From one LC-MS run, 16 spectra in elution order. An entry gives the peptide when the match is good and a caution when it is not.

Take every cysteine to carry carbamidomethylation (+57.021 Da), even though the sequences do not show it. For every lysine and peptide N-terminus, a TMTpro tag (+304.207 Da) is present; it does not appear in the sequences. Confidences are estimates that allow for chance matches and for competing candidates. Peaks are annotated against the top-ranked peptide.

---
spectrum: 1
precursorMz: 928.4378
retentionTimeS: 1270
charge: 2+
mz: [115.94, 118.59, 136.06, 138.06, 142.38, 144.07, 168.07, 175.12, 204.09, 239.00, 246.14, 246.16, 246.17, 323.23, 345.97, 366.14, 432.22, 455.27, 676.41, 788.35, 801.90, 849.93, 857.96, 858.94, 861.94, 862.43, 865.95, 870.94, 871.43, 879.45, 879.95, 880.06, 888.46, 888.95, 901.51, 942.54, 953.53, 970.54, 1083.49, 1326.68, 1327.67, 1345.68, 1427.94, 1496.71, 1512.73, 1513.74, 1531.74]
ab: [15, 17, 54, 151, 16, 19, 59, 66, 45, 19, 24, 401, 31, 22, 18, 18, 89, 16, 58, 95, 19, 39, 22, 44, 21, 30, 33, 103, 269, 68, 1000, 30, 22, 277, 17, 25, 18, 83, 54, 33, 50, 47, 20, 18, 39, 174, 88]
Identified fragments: 175.12 y(1) | 246.16 y(2) | 432.22 y(4) | 676.41 b(4) | 788.35 y(8) | 879.45 precursor-H3PO4++ | 901.51 b(6) | 970.54 b(7)-H3PO4 | 1326.68 b(11)-H3PO4 | 1327.67 b(11)-H3PO4 isotope | 1512.73 b(13)-H3PO4
Hits:
1. AGSRPQS[Phospho]PSGDADAR: highly likely
Modified residues: phosphorylation on S7; Bonds covered: 6 of 14

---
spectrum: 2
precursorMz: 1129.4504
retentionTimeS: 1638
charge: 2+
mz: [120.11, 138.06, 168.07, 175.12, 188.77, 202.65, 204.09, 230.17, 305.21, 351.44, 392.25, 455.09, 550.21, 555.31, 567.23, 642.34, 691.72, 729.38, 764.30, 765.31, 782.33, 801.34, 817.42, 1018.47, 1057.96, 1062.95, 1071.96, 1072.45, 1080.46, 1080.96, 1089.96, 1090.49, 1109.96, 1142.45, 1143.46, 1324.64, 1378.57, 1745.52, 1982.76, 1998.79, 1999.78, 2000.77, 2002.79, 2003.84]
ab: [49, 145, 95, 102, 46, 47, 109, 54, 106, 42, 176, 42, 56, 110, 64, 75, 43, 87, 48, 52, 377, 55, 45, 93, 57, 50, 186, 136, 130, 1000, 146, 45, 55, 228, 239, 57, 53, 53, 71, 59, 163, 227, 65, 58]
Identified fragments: 175.12 y(1) | 305.21 cleaved tag | 392.25 b(1) | 555.31 b(2) | 567.23 y(4)-H3PO4 | 642.34 b(3) | 729.38 b(4) | 782.33 y(6)-H3PO4 | 1018.47 b(7) | 1080.46 precursor-H3PO4++ | 1142.45 y(10)-H3PO4 | 1143.46 y(10)-H3PO4 isotope
Hits:
1. SYSSSSDASSDQSCYS[Phospho]R: more likely than not
2. SYSSSSDASSDQS[Phospho]CYSR: less likely
The peaks do not settle the modification site.

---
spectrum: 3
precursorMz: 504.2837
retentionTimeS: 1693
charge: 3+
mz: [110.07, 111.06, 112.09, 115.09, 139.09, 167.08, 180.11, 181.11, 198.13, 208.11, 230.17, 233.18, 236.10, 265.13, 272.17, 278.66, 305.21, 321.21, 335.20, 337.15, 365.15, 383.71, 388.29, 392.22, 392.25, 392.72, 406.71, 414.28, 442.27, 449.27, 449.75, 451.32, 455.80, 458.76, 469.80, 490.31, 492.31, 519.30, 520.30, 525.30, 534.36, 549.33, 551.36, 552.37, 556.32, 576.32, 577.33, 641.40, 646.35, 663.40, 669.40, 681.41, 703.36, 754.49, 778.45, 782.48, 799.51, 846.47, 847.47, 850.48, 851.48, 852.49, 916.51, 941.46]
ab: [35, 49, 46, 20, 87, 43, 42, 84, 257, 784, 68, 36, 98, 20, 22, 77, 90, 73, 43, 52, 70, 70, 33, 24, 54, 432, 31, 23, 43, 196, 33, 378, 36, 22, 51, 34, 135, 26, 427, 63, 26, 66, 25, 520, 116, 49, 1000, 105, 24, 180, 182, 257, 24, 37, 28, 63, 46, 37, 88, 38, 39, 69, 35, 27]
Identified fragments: 112.09 R-NH3 immonium | 305.21 cleaved tag | 451.32 y(1) | 534.36 y(2)-H2O | 552.37 y(2) | 778.45 b(4) | 941.46 b(5)-H2O
Hits:
1. M[Oxidation]GLRT[Phospho]TK: less likely

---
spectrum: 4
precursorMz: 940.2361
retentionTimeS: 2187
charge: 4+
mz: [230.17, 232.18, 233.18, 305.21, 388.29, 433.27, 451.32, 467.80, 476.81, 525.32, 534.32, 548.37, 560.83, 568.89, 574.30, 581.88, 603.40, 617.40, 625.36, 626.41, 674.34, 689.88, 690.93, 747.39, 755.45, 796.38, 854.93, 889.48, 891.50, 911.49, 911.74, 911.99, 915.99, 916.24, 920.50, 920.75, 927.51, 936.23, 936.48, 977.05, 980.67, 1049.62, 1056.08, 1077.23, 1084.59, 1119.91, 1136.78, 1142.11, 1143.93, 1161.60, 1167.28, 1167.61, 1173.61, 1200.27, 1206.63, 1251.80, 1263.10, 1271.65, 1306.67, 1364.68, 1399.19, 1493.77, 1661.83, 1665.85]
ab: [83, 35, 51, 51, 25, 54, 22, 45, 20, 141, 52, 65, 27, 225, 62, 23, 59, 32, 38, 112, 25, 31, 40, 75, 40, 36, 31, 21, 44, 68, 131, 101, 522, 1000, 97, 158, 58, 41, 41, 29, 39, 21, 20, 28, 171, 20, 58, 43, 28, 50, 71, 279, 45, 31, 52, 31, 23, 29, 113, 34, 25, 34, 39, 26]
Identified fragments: 305.21 cleaved tag | 451.32 y(1) | 525.32 y(6)-H3PO4++ | 548.37 y(2) | 574.30 y(6)++ | 690.93 y(9)-H3PO4++ | 1049.62 y(6)-H3PO4 | 1167.61 y(16)-H2O++
Hits:
1. RDPQDDVYLDITDRLCFAILYS[Phospho]RPK: less likely
2. RDPQDDVY[Phospho]LDITDRLCFAILYSRPK: less likely
3. RDPQDDVYLDITDRLCFAILY[Phospho]SRPK: less likely
The peaks do not settle the modification site.

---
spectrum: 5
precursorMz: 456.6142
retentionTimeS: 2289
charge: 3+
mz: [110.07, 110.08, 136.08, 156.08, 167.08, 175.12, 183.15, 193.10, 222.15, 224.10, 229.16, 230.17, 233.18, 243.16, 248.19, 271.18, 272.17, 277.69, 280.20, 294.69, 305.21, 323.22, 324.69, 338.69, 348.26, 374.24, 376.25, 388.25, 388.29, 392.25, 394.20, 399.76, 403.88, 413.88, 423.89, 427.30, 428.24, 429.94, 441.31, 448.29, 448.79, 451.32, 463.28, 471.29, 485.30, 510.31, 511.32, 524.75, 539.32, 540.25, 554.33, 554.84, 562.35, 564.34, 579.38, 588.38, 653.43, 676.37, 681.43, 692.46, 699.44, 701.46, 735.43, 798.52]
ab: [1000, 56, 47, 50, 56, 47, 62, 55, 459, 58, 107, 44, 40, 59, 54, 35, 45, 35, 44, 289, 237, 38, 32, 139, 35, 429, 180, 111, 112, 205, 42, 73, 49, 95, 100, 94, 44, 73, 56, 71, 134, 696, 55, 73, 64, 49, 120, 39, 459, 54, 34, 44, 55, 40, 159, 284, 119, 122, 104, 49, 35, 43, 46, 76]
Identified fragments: no assignments
Hits: no confident match

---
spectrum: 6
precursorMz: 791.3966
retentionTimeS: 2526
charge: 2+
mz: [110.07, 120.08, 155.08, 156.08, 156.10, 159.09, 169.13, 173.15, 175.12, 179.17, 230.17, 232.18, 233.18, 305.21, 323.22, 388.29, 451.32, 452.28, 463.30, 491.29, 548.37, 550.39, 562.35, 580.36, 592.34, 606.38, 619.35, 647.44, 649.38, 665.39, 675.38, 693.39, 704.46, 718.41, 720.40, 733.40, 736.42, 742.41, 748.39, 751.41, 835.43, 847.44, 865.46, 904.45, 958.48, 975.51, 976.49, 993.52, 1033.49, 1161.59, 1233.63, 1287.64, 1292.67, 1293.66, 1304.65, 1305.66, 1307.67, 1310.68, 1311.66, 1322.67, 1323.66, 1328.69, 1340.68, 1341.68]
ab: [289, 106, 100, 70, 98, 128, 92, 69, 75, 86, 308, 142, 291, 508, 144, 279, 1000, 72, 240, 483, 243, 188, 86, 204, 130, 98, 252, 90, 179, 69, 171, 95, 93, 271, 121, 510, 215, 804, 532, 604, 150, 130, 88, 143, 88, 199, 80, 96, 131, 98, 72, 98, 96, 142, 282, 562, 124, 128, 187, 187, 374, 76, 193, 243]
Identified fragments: 159.09 W immonium | 305.21 cleaved tag | 451.32 y(1) | 463.30 a(1) | 491.29 b(1) | 562.35 y(2)-H2O | 580.36 y(2) | 619.35 b(2) | 649.38 y(3)-H3PO4 | 720.40 a(3) | 736.42 y(4)-H3PO4 | 742.41 precursor-H3PO4++ | 748.39 b(3) | 835.43 b(4) | 865.46 y(5)-H3PO4 | 904.45 b(5)-H3PO4 | 993.52 y(6)-H3PO4 | 1033.49 b(6)-H3PO4
Hits:
1. WQESS[Phospho]EK: highly likely
Modified residues: phosphorylation on S5; Bonds covered: 6 of 6

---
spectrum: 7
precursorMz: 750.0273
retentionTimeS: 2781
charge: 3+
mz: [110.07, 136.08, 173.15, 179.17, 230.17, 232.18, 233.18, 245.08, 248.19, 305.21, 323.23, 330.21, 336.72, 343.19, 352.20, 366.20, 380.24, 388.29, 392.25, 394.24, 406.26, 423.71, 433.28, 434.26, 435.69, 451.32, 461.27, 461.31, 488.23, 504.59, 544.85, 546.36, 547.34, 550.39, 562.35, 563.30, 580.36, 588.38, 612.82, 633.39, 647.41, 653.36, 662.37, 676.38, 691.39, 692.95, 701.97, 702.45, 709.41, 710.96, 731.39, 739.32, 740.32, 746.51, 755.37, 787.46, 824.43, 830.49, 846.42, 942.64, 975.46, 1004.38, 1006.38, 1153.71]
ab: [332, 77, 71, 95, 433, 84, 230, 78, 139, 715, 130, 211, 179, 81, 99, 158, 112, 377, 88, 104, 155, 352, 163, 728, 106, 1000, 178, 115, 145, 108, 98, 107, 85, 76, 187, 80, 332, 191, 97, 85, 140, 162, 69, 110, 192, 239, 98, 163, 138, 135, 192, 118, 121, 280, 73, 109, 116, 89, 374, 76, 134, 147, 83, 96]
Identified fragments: no assignments
Hits: no confident match

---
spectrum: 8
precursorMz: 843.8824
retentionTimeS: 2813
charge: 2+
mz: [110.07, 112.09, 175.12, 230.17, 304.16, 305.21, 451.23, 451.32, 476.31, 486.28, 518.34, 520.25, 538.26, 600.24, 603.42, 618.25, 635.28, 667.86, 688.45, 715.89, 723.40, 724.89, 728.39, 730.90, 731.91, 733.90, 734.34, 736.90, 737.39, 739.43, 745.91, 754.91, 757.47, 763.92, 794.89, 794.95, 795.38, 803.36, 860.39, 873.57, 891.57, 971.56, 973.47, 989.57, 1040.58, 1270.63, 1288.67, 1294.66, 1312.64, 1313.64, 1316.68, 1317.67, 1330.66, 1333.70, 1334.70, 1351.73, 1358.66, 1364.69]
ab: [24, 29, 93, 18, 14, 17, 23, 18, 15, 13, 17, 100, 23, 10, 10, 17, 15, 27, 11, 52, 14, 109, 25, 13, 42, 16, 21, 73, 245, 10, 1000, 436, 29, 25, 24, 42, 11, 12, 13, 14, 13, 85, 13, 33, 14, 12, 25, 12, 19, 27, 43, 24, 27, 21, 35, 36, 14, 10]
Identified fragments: 112.09 R-NH3 immonium | 175.12 y(1) | 304.16 y(2) | 305.21 cleaved tag | 451.23 y(3) | 486.28 b(7)-H3PO4++ | 518.34 b(2) | 520.25 y(4)-H3PO4 | 603.42 a(3) | 635.28 y(5)-H3PO4 | 688.45 b(4) | 734.34 y(6)-H3PO4 | 757.47 b(5)-H3PO4 | 794.89 precursor-H3PO4++ | 971.56 b(7)-H3PO4
Hits:
1. GRLGS[Phospho]VDS[Phospho]FER: highly likely
Modified residues: phosphorylation on S5 and phosphorylation on S8; Bonds covered: 5 of 10

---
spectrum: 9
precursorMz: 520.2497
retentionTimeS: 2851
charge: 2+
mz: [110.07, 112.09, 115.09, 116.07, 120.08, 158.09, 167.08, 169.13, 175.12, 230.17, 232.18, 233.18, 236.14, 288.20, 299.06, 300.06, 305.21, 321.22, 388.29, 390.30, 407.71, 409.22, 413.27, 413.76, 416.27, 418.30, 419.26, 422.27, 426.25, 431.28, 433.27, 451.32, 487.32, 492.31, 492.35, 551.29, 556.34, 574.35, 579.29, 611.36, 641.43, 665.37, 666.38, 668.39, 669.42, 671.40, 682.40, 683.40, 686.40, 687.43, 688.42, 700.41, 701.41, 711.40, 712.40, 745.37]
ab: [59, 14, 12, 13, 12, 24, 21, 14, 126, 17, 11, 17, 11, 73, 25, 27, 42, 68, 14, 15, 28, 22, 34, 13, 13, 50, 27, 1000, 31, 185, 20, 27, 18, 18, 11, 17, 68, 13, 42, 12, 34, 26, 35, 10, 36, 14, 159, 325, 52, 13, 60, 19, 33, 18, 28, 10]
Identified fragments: no assignments
Hits: unknown

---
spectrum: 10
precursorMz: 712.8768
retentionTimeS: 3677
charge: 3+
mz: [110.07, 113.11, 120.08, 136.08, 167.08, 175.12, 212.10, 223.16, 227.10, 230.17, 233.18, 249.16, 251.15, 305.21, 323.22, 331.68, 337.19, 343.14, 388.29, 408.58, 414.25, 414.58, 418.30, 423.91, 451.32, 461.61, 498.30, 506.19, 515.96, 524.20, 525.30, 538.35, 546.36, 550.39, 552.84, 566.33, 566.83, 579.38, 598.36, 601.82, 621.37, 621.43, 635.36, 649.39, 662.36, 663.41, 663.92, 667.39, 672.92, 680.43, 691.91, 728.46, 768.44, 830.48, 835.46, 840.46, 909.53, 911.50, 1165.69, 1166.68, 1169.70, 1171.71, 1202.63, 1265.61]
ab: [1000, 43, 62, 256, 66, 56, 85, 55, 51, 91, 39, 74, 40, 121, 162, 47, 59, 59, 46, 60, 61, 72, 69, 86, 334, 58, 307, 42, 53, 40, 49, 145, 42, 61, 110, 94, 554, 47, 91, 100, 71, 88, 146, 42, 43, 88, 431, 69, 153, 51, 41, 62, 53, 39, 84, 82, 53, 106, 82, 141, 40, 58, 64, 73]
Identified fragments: no assignments
Hits: not identified

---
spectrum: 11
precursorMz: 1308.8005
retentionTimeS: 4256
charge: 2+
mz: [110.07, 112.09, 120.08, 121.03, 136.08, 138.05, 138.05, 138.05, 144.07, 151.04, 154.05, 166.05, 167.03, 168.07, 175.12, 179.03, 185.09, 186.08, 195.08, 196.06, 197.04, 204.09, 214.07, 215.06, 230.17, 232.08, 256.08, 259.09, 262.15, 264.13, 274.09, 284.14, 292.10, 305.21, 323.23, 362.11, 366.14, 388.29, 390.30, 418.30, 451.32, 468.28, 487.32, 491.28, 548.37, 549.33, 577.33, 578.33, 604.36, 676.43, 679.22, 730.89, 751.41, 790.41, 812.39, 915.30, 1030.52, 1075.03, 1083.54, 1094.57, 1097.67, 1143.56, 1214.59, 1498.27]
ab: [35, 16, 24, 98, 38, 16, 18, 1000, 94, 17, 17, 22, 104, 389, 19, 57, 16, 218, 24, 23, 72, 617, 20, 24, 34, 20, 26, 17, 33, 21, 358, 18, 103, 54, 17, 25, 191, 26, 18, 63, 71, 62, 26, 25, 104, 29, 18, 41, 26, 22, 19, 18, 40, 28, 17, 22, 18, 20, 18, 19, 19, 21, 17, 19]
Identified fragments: no assignments
Hits: unassigned

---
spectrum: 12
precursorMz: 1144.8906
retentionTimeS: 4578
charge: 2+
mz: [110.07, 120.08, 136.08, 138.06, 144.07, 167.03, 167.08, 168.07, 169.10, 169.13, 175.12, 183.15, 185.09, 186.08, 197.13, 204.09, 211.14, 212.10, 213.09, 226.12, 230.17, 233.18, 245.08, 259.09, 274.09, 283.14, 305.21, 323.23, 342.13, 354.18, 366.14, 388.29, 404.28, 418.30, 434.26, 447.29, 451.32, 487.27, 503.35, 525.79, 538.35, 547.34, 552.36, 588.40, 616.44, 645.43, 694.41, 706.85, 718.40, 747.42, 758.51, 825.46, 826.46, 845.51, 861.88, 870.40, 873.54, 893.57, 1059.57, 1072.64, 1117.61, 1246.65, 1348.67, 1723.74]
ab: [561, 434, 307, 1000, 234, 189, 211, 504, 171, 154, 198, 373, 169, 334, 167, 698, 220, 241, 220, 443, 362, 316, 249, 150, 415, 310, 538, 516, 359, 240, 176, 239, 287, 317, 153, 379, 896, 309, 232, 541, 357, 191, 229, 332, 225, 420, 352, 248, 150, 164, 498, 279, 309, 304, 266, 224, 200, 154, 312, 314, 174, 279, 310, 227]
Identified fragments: no assignments
Hits: no peptide assigned

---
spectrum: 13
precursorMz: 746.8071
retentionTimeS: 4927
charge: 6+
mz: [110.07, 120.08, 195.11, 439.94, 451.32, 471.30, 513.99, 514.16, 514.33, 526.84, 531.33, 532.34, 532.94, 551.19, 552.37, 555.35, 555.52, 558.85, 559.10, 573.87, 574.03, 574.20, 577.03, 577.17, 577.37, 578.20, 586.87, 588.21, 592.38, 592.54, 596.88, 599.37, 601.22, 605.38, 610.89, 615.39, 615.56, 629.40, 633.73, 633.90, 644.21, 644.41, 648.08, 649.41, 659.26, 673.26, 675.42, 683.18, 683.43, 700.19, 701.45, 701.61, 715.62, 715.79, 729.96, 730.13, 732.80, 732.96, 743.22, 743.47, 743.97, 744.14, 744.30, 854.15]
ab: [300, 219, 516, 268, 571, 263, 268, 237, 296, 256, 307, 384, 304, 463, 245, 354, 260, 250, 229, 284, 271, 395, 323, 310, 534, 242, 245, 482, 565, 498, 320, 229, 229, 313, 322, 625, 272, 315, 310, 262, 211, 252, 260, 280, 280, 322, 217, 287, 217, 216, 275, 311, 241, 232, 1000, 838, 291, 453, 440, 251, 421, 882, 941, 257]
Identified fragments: no assignments
Hits: unidentified

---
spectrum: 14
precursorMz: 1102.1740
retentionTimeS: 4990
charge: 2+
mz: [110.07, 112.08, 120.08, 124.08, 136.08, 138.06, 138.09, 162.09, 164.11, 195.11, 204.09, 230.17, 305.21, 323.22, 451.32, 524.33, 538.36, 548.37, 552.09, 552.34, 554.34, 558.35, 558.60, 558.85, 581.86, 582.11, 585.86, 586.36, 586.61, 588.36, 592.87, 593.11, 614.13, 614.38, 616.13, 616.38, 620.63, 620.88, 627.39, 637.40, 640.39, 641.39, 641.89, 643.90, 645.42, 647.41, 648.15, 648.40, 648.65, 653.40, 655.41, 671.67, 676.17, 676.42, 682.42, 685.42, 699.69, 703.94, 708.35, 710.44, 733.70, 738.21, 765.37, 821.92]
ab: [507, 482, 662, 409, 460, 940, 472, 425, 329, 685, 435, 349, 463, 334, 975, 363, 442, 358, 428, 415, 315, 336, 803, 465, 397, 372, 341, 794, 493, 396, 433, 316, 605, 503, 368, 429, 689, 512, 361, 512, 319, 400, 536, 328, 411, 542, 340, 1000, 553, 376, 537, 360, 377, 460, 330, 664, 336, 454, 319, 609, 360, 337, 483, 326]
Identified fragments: no assignments
Hits: unidentified

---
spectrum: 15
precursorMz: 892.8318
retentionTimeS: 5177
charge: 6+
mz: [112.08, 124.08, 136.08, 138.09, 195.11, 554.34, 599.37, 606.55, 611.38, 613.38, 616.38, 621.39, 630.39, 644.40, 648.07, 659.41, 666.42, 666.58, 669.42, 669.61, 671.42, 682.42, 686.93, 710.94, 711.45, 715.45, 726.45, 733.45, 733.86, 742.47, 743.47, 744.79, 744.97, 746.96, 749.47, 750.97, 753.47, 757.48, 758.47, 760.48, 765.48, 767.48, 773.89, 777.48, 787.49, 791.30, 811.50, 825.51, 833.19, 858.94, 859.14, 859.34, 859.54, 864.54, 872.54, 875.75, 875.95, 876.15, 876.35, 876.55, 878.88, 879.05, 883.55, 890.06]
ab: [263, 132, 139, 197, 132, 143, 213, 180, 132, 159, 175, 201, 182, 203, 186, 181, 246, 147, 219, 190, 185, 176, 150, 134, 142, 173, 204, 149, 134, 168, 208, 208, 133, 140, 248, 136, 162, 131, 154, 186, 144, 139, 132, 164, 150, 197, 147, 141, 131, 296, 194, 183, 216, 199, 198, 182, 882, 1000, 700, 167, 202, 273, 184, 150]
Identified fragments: no assignments
Hits: not identified

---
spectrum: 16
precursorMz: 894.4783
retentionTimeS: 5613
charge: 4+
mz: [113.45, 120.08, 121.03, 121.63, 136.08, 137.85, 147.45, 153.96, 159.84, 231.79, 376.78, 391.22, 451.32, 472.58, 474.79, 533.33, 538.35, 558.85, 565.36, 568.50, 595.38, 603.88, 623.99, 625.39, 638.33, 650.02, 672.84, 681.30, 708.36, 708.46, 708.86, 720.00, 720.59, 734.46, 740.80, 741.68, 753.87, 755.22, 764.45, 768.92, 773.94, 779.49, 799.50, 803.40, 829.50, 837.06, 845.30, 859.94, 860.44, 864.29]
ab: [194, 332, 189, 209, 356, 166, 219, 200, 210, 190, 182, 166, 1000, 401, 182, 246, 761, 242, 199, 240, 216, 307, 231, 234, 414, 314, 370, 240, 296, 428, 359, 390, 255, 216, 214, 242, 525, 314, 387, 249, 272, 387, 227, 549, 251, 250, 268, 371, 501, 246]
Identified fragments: no assignments
Hits: none found

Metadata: Origin (species): Homo sapiens. CSK lysis, reduction/alkylation, LysC/trypsin digestion, TMTpro 16plex labelling, pooling, high pH reversed-phase fractionation, Fe-NTA phosphopeptide enrichment; nanoLC on Aurora C18, 100 min gradient, Orbitrap Exploris 480 turboTMTpro, HCD. Recorded for this sample: strain: HEC-50B; material: cells; time: 12 days culture; extract: phosphopeptides (Fe-NTA enrichment); mixed conditions: wild type and MAPK14 knockout, 2D monolayer and 3D spheroid; fraction: 4. Cleavage enzyme: trypsin. Spectra from Orbitrap Exploris 480, fragmentation method HCD.